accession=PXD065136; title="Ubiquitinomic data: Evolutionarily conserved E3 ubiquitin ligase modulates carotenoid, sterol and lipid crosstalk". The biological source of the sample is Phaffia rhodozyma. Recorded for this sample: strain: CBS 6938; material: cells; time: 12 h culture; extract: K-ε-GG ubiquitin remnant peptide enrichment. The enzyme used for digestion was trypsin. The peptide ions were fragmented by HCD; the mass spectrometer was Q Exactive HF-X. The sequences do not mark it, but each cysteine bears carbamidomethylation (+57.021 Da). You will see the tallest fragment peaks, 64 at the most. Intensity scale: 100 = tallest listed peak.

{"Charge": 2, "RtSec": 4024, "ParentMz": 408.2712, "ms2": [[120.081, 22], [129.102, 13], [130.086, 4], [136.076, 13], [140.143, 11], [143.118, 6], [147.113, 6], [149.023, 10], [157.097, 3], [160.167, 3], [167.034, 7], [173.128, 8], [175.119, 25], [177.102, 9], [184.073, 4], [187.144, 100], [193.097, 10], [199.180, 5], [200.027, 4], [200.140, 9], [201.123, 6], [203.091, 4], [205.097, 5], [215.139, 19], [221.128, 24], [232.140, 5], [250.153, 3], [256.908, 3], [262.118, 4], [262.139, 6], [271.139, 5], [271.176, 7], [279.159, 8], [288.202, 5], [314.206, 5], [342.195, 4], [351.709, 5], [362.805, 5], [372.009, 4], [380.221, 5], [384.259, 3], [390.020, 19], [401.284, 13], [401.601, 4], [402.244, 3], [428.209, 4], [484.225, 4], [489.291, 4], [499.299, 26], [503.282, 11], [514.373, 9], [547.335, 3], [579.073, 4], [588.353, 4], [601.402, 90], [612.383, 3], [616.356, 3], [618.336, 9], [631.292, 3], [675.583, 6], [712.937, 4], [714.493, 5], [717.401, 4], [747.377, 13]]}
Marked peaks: 175.119 is y1, 288.202 is y2, 401.284 is y3, 514.373 is y4, 601.402 is y5, 714.493 is y6, 215.139 is b2, 271.176 is y2-NH3, 384.259 is y3-NH3, 187.144 is a2, 173.128 is internal-LS-CO, 201.123 is internal-LS, 314.206 is internal-LSI
Candidate: TLSIILR, 99%
Modifications: none
Chemical formula: C37H70N10O10
Monoisotopic mass: 814.5276 Da
Precursor mass error: +0.3 ppm
From protein: DRIM (Down-regulated in metastasis)-like proteins (A0A0F7SH24)
Species: Phaffia rhodozyma
Residues whose order the peaks leave open: none